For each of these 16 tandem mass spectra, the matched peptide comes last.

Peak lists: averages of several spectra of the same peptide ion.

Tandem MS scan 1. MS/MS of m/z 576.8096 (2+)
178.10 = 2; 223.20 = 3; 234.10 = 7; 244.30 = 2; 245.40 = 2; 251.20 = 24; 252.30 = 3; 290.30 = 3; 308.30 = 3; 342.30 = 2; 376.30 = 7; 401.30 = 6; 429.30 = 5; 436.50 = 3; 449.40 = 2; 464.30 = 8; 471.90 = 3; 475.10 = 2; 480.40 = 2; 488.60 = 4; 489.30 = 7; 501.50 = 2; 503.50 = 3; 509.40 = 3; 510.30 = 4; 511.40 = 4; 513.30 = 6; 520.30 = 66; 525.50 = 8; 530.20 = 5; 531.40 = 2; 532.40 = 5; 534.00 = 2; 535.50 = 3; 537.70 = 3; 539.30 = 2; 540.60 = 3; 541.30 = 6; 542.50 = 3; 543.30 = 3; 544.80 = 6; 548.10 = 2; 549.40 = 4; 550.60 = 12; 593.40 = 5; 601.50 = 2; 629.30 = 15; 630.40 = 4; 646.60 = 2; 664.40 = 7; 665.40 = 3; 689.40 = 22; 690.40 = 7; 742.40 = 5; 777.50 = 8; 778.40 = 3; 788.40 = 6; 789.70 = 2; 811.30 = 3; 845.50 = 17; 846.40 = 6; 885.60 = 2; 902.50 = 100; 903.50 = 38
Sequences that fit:
- LHGGVEAISNR | very strong, 99%
Modified residues: none | Bond coverage: 8 of 10 | Order not shown by the fragments: S9-R11
Assignments: 223.20 a_2, 251.20 b_2, 290.30 b_3-H2O, 308.30 b_3, 376.30 y_3, 464.30 b_5, 489.30 y_4, 520.30 y_10²⁺, 543.30 y_5-NH3, 593.40 b_6, 664.40 b_7, 665.40 b_7+i, 689.40 y_6, 690.40 y_6+i, 777.50 b_8, 778.40 b_8+i, 788.40 y_7, 845.50 y_8, 902.50 y_9, 903.50 y_9+i

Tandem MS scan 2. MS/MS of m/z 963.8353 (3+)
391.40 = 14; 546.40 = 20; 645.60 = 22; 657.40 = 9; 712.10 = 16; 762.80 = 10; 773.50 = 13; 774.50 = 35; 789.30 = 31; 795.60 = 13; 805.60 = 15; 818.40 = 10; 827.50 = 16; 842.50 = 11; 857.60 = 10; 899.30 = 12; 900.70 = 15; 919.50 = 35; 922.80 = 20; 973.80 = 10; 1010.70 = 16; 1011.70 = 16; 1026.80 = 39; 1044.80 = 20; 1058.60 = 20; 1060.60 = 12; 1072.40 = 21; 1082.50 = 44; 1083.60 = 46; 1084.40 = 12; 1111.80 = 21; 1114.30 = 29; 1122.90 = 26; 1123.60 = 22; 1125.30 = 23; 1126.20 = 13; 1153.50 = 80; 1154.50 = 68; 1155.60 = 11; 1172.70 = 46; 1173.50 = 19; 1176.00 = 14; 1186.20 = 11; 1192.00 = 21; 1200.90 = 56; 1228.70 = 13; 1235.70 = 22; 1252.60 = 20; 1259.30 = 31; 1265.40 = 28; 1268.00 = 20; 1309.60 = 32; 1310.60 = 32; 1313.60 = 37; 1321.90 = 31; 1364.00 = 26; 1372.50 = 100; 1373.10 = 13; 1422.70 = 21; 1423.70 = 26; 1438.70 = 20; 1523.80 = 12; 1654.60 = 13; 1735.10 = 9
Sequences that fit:
- LELPSGAGLTADSTPLMYQGLEVGQLTK | strong, 90%
Modified residues: none | Bond coverage: 17 of 27 | Order not shown by the fragments: L1-L3, P4-S5, G6-A7, G8-L9, T10-A11, D12-T14, P15-L16, G20-L21
Assignments: 546.40 y_5, 645.60 y_6, 657.40 b_14²⁺, 762.80 b_16²⁺, 774.50 y_7, 789.30 y_14²⁺, 900.70 b_18-H2O²⁺, 973.80 b_19²⁺, 1010.70 b_11, 1026.80 y_19²⁺, 1058.60 b_21²⁺, 1072.40 y_10, 1111.80 y_21²⁺, 1114.30 b_22-H2O²⁺, 1172.70 b_23²⁺, 1176.00 y_23²⁺, 1200.90 b_24²⁺, 1235.70 y_11, 1265.40 b_25²⁺, 1268.00 y_25²⁺, 1313.60 b_14, 1321.90 b_26²⁺, 1372.50 b_27²⁺, 1523.80 b_16

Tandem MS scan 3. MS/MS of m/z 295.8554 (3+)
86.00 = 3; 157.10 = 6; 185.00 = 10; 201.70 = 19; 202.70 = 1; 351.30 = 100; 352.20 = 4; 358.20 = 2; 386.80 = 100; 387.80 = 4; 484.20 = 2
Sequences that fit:
- IAGLEVKR | strong, 90%
Modified residues: none | Bond coverage: 3 of 7 | Order not shown by the fragments: G3-E5, V6-R8
Assignments: 185.00 b_2, 201.70 y_3²⁺, 351.30 y_6²⁺, 386.80 y_7²⁺, 484.20 b_5

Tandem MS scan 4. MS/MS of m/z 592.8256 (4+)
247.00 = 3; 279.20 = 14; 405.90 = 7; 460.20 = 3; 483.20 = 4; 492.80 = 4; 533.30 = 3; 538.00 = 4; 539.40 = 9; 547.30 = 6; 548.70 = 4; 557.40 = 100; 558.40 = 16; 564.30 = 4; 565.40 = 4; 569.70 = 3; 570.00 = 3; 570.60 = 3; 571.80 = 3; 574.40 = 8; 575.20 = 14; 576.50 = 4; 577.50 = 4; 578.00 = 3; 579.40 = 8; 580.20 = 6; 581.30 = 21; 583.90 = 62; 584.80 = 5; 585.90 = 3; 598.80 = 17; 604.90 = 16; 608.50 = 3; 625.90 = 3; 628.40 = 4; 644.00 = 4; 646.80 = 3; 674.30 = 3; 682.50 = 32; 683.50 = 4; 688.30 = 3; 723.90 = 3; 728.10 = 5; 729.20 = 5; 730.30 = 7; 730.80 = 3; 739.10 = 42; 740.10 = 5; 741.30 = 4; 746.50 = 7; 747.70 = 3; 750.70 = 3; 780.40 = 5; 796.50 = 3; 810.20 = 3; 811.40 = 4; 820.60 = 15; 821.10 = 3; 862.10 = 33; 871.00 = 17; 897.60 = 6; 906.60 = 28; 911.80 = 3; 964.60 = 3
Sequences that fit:
- MAQVVDKHQVNILYTAPTAIR | very strong, 99%
Modified residues: none | Bond coverage: 6 of 20 | Order not shown by the fragments: M1-I12, T18-R21
Assignments: 279.20 y_5²⁺, 460.20 y_4, 539.40 y_5-H2O, 557.40 y_5, 558.40 y_5+i, 581.30 b_15³⁺, 604.90 b_16³⁺, 628.40 y_6, 682.50 b_12²⁺, 739.10 b_13²⁺, 820.60 b_14²⁺, 862.10 b_15-H2O²⁺, 871.00 b_15²⁺, 906.60 b_16²⁺

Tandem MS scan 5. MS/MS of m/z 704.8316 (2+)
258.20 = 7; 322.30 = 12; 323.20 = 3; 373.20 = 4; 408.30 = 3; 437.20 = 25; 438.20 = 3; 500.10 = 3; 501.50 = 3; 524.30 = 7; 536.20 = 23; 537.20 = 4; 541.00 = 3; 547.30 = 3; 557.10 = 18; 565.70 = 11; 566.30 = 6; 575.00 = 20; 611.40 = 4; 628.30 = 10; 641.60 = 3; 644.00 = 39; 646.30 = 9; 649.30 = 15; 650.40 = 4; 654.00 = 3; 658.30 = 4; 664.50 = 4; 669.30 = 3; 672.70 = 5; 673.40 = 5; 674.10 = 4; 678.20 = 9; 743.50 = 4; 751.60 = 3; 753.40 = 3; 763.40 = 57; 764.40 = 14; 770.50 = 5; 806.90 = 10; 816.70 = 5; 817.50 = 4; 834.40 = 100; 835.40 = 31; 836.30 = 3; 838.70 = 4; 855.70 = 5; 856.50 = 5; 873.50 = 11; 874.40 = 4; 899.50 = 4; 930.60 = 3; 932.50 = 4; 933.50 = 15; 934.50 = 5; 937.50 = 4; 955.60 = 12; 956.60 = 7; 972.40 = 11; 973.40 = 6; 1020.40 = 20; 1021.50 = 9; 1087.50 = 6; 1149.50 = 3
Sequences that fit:
- MEQSVANLVDM(+15.99)R | very strong, 99%
Modified residues: oxidation on M11 | Bond coverage: 9 of 11 | Order not shown by the fragments: M1-E2, M11-R12
Assignments: 322.30 y_2, 437.20 y_3, 438.20 y_3+i, 536.20 y_4, 537.20 y_4+i, 547.30 a_5, 557.10 b_5-H2O, 575.00 y_10²⁺, 628.30 b_6-H2O, 646.30 b_6, 649.30 y_5, 650.40 y_5+i, 763.40 y_6, 764.40 y_6+i, 834.40 y_7, 835.40 y_7+i, 873.50 b_8, 874.40 b_8+i, 933.50 y_8, 934.50 y_8+i, 972.40 b_9, 973.40 b_9+i, 1020.40 y_9, 1021.50 y_9+i, 1087.50 b_10

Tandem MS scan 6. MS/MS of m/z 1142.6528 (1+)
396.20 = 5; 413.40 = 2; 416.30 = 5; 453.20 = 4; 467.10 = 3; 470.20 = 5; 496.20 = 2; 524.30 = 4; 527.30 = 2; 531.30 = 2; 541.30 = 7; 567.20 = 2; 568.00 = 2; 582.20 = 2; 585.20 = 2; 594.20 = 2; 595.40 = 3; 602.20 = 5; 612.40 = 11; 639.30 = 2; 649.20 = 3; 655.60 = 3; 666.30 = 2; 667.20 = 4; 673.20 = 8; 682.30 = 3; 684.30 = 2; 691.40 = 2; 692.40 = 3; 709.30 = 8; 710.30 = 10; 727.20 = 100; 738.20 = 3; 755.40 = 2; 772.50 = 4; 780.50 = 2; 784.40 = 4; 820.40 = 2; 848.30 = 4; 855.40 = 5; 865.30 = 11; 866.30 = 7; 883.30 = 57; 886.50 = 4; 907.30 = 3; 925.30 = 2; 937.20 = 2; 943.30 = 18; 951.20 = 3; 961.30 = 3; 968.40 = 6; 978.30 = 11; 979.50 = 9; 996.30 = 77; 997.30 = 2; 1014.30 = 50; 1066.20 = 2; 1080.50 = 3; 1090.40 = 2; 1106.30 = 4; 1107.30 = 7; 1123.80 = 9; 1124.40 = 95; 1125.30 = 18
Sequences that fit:
- KAGNVAADGVIK | very strong, 99%
Modified residues: none | Bond coverage: 6 of 11 | Order not shown by the fragments: G3-A7, G9-V10
Assignments: 585.20 y_6-NH3, 612.40 b_7, 727.20 b_8, 865.30 b_10-H2O, 866.30 b_10-H2O+i, 883.30 b_10, 943.30 y_10, 978.30 b_11-H2O, 996.30 b_11, 997.30 b_11+i, 1014.30 y_11, 1124.40 precursor-H2O

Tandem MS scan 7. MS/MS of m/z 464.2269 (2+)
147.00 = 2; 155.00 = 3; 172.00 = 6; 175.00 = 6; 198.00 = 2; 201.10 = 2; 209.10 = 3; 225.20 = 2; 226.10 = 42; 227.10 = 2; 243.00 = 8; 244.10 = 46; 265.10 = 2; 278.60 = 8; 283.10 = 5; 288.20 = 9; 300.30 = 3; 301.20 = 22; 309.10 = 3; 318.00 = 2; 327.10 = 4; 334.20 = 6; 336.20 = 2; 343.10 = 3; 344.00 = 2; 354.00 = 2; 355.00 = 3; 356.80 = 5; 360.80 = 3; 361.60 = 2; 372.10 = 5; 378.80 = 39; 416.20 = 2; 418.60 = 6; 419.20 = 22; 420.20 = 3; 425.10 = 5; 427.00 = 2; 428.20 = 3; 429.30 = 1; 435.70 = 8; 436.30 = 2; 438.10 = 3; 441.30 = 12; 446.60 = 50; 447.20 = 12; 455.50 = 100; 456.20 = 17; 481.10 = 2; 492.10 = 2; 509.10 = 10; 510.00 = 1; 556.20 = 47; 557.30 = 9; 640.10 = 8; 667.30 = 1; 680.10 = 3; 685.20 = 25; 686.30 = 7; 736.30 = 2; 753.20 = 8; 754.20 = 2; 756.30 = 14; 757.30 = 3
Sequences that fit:
- GNAEHMLR | very strong, 99%
Modified residues: none | Bond coverage: 6 of 7 | Order not shown by the fragments: G1-N2
Assignments: 155.00 b_2-NH3, 172.00 b_2, 175.00 y_1, 243.00 b_3, 278.60 y_4²⁺, 288.20 y_2, 343.10 y_5²⁺, 354.00 b_4-H2O, 355.00 b_4-NH3, 372.10 b_4, 378.80 y_6²⁺, 419.20 y_3, 420.20 y_3+i, 455.50 precursor-H2O²⁺, 492.10 b_5-NH3, 509.10 b_5, 510.00 b_5+i, 556.20 y_4, 557.30 y_4+i, 640.10 b_6, 685.20 y_5, 686.30 y_5+i, 736.30 b_7-NH3, 753.20 b_7, 754.20 b_7+i, 756.30 y_6, 757.30 y_6+i

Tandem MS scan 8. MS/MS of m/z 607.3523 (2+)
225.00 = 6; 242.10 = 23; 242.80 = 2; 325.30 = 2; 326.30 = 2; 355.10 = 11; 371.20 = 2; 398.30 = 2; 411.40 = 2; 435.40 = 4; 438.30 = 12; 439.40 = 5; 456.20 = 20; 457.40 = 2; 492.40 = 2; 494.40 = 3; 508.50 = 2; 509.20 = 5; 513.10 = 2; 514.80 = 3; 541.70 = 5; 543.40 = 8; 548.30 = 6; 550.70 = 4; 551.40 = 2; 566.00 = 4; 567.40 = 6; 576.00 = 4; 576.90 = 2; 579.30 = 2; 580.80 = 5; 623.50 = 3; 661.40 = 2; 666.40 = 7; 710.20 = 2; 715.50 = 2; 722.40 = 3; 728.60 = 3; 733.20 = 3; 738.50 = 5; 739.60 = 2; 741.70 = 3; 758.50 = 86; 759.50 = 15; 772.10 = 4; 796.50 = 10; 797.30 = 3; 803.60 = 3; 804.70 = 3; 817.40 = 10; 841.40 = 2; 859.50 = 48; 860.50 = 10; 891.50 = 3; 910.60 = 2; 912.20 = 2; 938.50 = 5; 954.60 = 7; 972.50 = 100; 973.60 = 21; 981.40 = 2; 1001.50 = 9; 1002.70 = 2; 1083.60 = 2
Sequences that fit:
- LQLTPILMER | very strong, 99%
Modified residues: none | Bond coverage: 5 of 9 | Order not shown by the fragments: L1-Q2, P5-I6, L7-M8, E9-R10
Assignments: 225.00 b_2-NH3, 242.10 b_2, 355.10 b_3, 438.30 b_4-H2O, 439.40 b_4-H2O+i, 456.20 b_4, 457.40 b_4+i, 548.30 y_4, 666.40 b_6, 758.50 y_6, 759.50 y_6+i, 841.40 y_7-H2O, 859.50 y_7, 860.50 y_7+i, 910.60 b_8, 954.60 y_8-H2O, 972.50 y_8, 973.60 y_8+i, 1083.60 y_9-NH3

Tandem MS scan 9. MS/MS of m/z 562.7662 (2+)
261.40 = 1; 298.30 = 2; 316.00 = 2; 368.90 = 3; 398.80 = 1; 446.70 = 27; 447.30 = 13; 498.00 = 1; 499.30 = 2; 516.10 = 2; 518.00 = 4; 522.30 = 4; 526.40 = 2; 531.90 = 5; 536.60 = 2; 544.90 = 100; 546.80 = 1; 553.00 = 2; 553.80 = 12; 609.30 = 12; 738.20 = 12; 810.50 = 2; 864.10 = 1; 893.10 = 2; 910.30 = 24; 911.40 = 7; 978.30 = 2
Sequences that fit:
- LTTAESC(+57.02)TGGK | very strong, 99%
Modified residues: carbamidomethylation on C7 | Bond coverage: 6 of 10 | Order not shown by the fragments: L1-T2, C7-G10
Assignments: 298.30 b_3-H2O, 316.00 b_3, 446.70 y_9-H2O²⁺, 516.10 b_5, 522.30 y_5, 553.80 precursor-H2O²⁺, 609.30 y_6, 738.20 y_7, 910.30 y_9, 911.40 y_9+i, 978.30 b_10

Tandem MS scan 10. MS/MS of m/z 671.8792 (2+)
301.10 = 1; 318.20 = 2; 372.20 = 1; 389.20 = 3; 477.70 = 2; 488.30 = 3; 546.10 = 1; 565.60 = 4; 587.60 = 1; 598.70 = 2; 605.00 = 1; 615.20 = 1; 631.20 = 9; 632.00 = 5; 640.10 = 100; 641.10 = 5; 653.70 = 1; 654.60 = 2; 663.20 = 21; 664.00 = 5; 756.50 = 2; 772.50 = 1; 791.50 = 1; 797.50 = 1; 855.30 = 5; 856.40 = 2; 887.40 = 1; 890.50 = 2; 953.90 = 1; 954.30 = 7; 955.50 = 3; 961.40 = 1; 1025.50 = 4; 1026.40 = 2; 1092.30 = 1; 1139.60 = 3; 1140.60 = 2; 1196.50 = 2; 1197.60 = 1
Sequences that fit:
- LM(+15.99)ERPIVVANGK | very strong, 99%
Modified residues: oxidation on M2 | Bond coverage: 4 of 11 | Order not shown by the fragments: L1-V7, G11-K12
Assignments: 389.20 y_4, 488.30 y_5, 855.30 b_7, 856.40 b_7+i, 954.30 b_8, 1025.50 b_9, 1026.40 b_9+i, 1139.60 b_10, 1140.60 b_10+i

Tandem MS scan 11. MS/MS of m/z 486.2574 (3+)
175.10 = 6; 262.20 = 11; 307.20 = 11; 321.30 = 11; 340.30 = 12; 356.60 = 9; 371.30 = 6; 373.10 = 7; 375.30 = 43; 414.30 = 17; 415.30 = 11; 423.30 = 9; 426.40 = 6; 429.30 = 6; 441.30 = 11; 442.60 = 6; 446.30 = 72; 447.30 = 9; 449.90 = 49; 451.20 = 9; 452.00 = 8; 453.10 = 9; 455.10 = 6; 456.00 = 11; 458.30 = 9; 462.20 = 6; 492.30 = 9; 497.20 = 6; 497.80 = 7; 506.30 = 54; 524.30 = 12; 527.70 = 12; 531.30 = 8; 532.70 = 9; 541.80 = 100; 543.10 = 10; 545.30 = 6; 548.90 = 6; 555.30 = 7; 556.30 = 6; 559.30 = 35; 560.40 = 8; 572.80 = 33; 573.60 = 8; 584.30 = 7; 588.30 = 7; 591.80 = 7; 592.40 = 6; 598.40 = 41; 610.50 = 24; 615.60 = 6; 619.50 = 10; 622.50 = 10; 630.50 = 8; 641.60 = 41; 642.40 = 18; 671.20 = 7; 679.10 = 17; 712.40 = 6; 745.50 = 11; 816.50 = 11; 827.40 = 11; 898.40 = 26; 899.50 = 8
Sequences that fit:
- HSLM(+15.99)GVADALAISR | very strong, 99%
Modified residues: oxidation on M4 | Bond coverage: 9 of 13 | Order not shown by the fragments: H1-G5
Assignments: 175.10 y_1, 262.20 y_2, 321.30 b_6²⁺, 356.60 b_7²⁺, 375.30 y_3, 414.30 b_8²⁺, 429.30 y_4-NH3, 446.30 y_4, 447.30 y_4+i, 449.90 b_9²⁺, 458.30 y_9²⁺, 506.30 b_10²⁺, 524.30 b_5-H2O, 541.80 b_11²⁺, 559.30 y_5, 598.40 b_12²⁺, 630.50 y_6, 641.60 b_13²⁺, 712.40 b_7, 745.50 y_7, 816.50 y_8, 827.40 b_8, 898.40 b_9, 899.50 b_9+i

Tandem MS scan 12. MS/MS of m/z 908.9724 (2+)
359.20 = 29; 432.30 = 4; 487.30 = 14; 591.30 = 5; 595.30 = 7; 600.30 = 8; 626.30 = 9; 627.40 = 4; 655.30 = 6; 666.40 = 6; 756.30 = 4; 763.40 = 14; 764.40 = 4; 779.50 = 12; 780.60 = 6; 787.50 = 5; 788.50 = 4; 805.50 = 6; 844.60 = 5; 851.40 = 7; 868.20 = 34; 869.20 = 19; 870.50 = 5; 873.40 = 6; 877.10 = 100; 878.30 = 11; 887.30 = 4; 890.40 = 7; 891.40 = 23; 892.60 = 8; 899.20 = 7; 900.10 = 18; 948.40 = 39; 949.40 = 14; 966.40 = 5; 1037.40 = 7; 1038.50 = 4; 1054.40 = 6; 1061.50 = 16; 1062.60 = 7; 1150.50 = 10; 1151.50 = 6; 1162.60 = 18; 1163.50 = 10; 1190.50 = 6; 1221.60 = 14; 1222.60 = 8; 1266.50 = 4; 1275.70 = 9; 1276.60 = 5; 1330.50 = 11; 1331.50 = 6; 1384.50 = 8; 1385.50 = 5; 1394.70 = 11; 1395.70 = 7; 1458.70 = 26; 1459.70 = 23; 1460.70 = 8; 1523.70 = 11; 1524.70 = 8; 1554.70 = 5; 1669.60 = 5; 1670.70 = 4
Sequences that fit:
- HGVTM(+15.99)LTLGQYLQPSR | very strong, 99%
Modified residues: oxidation on M5 | Bond coverage: 10 of 15 | Order not shown by the fragments: H1-V3, T4-M5, P14-R16
Assignments: 359.20 y_3, 487.30 y_4, 600.30 y_5, 655.30 b_6, 756.30 b_7, 763.40 y_6, 764.40 y_6+i, 851.40 b_8-H2O, 873.40 y_7-H2O, 891.40 y_7, 892.60 y_7+i, 900.10 precursor-H2O²⁺, 948.40 y_8, 949.40 y_8+i, 1037.40 b_10-NH3, 1038.50 b_10-NH3+i, 1054.40 b_10, 1061.50 y_9, 1062.60 y_9+i, 1162.60 y_10, 1163.50 y_10+i, 1275.70 y_11, 1276.60 y_11+i, 1330.50 b_12, 1331.50 b_12+i, 1458.70 b_13, 1459.70 b_13+i, 1523.70 y_13, 1524.70 y_13+i

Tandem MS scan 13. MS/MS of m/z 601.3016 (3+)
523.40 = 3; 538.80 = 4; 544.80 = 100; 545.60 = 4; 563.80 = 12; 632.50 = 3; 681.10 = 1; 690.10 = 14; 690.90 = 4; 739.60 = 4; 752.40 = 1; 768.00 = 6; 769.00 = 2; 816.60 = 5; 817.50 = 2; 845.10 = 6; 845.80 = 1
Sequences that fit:
- LGPGVDVNYM(+15.99)LHTQNK | strong, 90%
Modified residues: oxidation on M10 | Bond coverage: 7 of 15 | Order not shown by the fragments: V7-N8, Y9-K16
Assignments: 544.80 y_14³⁺, 563.80 y_15³⁺, 632.50 y_10²⁺, 690.10 y_11²⁺, 739.60 y_12²⁺, 752.40 b_8, 768.00 y_13²⁺, 816.60 y_14²⁺, 845.10 y_15²⁺

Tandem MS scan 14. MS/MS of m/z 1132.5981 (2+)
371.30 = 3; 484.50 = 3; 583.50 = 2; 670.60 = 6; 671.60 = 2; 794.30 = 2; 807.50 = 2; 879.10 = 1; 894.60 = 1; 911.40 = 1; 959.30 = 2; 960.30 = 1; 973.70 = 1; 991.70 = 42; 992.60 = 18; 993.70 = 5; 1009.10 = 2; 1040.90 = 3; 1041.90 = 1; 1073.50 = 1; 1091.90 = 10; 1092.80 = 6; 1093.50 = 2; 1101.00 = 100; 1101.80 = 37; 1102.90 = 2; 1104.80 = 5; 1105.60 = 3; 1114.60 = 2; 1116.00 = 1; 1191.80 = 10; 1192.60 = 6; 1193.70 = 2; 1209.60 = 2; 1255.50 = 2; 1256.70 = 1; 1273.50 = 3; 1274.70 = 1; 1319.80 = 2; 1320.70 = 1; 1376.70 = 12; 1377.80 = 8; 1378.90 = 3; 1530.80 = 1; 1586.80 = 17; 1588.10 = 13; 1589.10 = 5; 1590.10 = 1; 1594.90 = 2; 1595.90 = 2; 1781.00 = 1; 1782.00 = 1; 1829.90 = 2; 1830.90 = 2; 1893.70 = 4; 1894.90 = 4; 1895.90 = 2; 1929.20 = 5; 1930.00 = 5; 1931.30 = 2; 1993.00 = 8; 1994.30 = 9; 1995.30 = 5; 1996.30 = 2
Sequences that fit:
- LAVC(+57.02)SM(+15.99)PIGQSLPSHSVIVPR | very strong, 99%
Modified residues: carbamidomethylation on C4 and oxidation on M6 | Bond coverage: 13 of 20 | Order not shown by the fragments: L1-A2, V3-M6, P7-I8, G9-Q10, P20-R21
Assignments: 371.30 y_3, 484.50 y_4, 583.50 y_5, 670.60 y_6, 671.60 y_6+i, 794.30 y_15²⁺, 807.50 y_7, 894.60 y_8, 991.70 y_9, 992.60 y_9+i, 1040.90 y_19²⁺, 1104.80 y_10, 1191.80 y_11, 1273.50 b_12, 1274.70 b_12+i, 1376.70 y_13, 1377.80 y_13+i, 1586.80 y_15, 1594.90 b_15, 1595.90 b_15+i, 1781.00 b_17, 1782.00 b_17+i, 1993.00 b_19

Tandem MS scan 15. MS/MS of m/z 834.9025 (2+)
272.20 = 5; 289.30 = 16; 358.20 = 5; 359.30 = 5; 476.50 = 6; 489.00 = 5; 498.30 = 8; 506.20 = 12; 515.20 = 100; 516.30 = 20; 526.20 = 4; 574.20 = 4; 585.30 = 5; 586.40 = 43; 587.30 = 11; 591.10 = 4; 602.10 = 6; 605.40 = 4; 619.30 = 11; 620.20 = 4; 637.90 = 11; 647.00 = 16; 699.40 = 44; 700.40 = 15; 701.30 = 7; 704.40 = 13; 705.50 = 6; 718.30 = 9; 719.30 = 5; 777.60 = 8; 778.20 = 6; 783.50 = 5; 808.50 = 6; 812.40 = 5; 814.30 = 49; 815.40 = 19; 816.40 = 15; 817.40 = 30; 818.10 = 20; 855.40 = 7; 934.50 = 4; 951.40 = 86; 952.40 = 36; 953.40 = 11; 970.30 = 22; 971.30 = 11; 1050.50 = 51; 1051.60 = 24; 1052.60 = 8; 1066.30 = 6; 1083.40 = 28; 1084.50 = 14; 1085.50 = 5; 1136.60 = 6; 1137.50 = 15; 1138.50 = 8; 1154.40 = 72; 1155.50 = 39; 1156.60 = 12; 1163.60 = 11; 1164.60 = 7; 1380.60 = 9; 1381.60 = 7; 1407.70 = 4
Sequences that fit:
- NFDEIVHDLAPENR | very strong, 99%
Modified residues: none | Bond coverage: 10 of 13 | Order not shown by the fragments: N1-F2, P11-E12, N13-R14
Assignments: 272.20 y_2-NH3, 289.30 y_2, 489.00 b_4-NH3, 498.30 y_4-NH3, 506.20 b_4, 515.20 y_4, 516.30 y_4+i, 586.40 y_5, 587.30 y_5+i, 591.10 a_5, 602.10 b_5-NH3, 619.30 b_5, 620.20 b_5+i, 637.90 y_11-H2O²⁺, 647.00 y_11²⁺, 699.40 y_6, 704.40 y_12²⁺, 718.30 b_6, 719.30 b_6+i, 814.30 y_7, 815.40 y_7+i, 855.40 b_7, 934.50 y_8-NH3, 951.40 y_8, 952.40 y_8+i, 970.30 b_8, 971.30 b_8+i, 1050.50 y_9, 1051.60 y_9+i, 1066.30 b_9-NH3, 1083.40 b_9, 1084.50 b_9+i, 1136.60 b_10-H2O, 1137.50 b_10-NH3, 1138.50 b_10-NH3+i, 1154.40 b_10, 1155.50 b_10+i, 1163.60 y_10, 1164.60 y_10+i, 1380.60 b_12, 1381.60 b_12+i, 1407.70 y_12

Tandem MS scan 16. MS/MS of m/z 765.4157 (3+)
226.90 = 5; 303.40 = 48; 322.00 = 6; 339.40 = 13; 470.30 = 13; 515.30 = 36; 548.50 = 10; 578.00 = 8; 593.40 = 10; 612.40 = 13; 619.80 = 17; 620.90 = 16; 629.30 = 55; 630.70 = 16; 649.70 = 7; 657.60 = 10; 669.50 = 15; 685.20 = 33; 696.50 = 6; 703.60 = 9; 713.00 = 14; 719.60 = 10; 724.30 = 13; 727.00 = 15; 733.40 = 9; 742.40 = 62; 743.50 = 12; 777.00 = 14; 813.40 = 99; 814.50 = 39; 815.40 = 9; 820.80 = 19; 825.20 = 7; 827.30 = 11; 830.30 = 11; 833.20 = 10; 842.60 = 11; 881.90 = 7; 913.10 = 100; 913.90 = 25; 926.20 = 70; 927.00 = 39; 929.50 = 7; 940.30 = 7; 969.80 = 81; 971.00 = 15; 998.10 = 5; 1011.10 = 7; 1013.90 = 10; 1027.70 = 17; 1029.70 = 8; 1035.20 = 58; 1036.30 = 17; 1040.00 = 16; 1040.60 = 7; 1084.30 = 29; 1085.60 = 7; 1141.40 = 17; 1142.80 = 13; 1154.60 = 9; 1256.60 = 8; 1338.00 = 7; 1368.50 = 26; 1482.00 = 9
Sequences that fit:
- KPMLWDADALNLLAINPDKR | very strong, 99%
Modified residues: none | Bond coverage: 12 of 19 | Order not shown by the fragments: K1-P2, W5-A7, A9-L10, N11-L12, P17-D18, K19-R20
Assignments: 303.40 y_2, 470.30 b_4, 515.30 y_4, 619.80 b_11-NH3²⁺ or b_11-H2O²⁺, 629.30 y_5, 669.50 y_12²⁺, 685.20 b_12²⁺, 724.30 y_6-H2O, 727.00 y_13²⁺, 742.40 y_6, 743.50 y_6+i, 777.00 b_14²⁺, 813.40 y_7, 814.50 y_7+i, 842.60 b_7, 913.10 y_16²⁺, 926.20 y_8, 929.50 a_8, 940.30 b_8-NH3, 969.80 y_17²⁺, 1035.20 y_18²⁺, 1141.40 b_10, 1338.00 y_12, 1368.50 b_12, 1482.00 b_13

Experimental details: This sample is of Escherichia coli origin. Fragmentation by CID. MS2 resolution: low (0.5 m/z tolerance).